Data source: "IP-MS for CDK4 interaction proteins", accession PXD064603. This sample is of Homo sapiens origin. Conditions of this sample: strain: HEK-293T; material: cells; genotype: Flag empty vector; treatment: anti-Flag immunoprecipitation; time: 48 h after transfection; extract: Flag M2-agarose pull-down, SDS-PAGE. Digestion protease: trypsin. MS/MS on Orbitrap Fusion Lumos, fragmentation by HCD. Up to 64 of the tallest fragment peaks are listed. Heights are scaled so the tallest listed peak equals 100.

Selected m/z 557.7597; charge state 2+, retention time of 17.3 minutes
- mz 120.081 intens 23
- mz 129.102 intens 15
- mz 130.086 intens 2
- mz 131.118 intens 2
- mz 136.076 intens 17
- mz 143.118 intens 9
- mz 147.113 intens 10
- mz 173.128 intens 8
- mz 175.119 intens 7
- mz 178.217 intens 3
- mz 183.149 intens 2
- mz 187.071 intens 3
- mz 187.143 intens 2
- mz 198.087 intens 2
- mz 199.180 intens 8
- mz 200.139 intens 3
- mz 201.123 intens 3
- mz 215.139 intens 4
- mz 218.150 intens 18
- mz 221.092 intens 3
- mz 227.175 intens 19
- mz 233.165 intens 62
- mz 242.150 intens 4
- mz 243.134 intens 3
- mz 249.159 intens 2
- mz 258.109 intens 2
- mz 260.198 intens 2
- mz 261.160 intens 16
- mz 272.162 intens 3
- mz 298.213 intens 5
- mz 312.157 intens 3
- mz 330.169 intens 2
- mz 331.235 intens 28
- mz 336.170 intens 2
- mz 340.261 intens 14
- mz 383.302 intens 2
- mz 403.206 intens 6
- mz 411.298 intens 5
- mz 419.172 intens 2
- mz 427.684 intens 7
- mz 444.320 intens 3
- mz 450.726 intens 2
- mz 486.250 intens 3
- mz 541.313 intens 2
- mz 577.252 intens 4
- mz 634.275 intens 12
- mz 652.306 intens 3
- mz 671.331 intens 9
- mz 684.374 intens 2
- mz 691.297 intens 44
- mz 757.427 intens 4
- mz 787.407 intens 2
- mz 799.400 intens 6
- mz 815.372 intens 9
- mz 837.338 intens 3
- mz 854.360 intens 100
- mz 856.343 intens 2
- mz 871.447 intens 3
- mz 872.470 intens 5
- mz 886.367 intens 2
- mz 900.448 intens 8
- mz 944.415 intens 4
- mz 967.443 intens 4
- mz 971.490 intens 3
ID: FIYGGC[Propionamide]GGNR
P(correct): 90%
Modified residues: propionamide on C6
Elemental formula: C48H71N15O14S
Calculated mass: 1113.5026 Da
Error: +2.0 ppm
Matched intensity: 54%
Bonds covered: 7 of 9
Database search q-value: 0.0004
Protein's organism: Homo sapiens
Assignments: imm. F = 120.081, imm. Y = 136.076, y1 = 175.119, int. YG = 221.092, a2 = 233.165, b2 = 261.160, y4 = 403.206, y8-NH3^2 = 419.172, y8^2 = 427.684, y5 = 577.252, y6 = 634.275, y7 = 691.297, y8-NH3 = 837.338, y8 = 854.360, y9 = 967.443